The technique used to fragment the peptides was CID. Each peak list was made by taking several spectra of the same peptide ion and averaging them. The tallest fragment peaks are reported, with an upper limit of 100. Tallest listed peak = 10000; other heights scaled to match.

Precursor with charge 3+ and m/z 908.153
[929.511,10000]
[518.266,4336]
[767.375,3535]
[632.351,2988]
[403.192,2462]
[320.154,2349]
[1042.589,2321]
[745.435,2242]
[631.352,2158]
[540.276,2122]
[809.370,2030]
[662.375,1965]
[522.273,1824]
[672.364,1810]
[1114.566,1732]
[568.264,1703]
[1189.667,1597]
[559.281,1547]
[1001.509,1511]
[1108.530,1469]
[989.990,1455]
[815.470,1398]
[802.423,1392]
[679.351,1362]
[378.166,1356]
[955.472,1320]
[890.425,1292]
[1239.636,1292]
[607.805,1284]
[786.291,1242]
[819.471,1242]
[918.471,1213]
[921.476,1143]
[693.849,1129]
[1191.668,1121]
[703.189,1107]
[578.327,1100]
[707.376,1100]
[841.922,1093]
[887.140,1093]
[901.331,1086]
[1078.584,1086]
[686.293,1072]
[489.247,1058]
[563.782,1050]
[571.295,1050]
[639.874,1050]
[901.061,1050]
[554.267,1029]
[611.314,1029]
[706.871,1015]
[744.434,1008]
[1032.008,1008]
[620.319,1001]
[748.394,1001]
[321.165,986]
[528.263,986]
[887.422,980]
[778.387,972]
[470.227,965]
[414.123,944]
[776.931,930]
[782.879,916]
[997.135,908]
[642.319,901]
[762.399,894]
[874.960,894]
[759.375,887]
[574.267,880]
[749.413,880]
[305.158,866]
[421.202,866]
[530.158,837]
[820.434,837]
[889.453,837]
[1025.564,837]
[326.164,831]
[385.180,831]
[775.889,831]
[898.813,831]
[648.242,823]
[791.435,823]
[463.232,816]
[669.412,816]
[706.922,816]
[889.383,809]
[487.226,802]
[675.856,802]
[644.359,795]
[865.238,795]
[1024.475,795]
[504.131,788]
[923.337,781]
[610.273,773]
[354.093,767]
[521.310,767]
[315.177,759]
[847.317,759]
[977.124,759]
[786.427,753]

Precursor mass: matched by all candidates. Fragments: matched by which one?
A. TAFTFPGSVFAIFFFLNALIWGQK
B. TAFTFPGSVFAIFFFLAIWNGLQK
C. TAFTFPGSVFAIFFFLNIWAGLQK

(A)
For the b and y ions, the match counts are 12 for A, 8 for B and 9 for C.

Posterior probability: 99%
Matched peaks:
320.154  b3
403.192  b4-H2O
421.202  b4
518.266  y4
522.273  FFLN internal
540.276  a5
559.281  PGSVFA internal
568.264  b5
631.352  y5
744.434  y6
809.370  b8
815.470  y7
890.425  b9-H2O
929.511  y8
1025.564  y9-NH3
1042.589  y9
1108.530  b11-H2O
1189.667  y10
1239.636  b12